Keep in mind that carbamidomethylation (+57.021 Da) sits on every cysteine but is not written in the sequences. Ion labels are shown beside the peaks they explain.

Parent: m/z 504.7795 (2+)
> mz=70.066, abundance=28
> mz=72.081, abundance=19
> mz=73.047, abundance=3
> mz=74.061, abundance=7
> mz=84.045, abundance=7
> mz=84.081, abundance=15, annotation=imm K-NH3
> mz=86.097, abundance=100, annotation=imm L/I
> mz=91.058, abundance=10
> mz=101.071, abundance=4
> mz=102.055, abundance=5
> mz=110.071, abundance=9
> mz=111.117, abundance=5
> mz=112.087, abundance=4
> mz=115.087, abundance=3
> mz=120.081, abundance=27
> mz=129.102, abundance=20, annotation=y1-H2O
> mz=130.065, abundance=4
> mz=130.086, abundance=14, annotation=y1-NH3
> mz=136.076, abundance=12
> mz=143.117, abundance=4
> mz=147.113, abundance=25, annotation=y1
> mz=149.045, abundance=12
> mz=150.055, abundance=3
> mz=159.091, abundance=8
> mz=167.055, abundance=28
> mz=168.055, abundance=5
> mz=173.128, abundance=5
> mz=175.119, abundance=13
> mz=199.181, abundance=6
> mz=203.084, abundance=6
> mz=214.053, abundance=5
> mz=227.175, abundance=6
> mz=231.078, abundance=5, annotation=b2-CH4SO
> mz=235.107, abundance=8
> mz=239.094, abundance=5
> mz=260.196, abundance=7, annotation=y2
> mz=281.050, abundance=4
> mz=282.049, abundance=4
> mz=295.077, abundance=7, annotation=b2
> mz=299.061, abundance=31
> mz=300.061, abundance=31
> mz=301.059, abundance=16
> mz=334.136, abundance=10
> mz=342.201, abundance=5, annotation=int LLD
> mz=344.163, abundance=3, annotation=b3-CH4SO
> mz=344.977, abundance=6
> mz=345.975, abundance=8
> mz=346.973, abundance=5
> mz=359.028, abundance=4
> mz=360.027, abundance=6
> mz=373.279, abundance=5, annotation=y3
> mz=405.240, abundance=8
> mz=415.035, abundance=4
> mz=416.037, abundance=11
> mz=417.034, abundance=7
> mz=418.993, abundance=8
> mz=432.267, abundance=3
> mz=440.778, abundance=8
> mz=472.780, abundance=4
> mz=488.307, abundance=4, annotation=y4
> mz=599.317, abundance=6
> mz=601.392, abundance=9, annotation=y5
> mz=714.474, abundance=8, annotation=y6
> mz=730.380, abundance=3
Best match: M[+15.9949]M[+15.9949]LLDLLK
Confidence: confident, 99%
PTMs: oxidation on M1 and oxidation on M2
Formula: C44H81N9O13S2
Calculated mass: 1007.5395 Da
Matched intensity: 34%
Measured neutral mass: 1007.544 Da
Stretches of unproven order: none

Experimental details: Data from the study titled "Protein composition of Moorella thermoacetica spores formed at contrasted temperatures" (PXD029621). Organism of origin: Moorella thermoacetica ATCC 39073. Conditions of this sample: strain: ATCC 39073; material: spores; treatment: sporulation at 55 °C; medium: meat liver agar; extract: total spore protein extract. Protease: trypsin. These are HCD spectra acquired on Exactive Plus.